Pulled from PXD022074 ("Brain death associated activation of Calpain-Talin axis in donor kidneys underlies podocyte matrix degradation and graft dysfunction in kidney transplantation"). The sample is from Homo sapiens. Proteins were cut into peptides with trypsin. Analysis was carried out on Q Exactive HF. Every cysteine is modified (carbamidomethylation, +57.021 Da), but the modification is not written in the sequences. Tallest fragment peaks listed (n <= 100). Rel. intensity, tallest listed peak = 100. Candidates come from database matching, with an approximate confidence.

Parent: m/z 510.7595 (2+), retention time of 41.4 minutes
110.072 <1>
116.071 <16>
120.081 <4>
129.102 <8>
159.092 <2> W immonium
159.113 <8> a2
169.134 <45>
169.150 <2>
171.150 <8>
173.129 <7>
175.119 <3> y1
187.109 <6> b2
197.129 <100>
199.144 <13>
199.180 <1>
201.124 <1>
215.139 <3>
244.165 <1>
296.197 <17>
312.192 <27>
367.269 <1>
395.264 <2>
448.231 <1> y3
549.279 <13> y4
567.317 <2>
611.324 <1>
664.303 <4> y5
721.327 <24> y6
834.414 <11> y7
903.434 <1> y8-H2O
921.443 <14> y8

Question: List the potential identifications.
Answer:
1. VSLGDTWSR, 0.99

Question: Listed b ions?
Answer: b2.

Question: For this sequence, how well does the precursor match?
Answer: The error is +0.8 ppm relative to the theoretical m/z of 510.7591.

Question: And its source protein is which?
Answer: Peroxisomal acyl-coenzyme A oxidase 2 (ACOX2, Q99424), residues 8 to 16.

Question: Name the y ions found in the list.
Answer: y1, y3, y4, y5, y6, y7 and y8.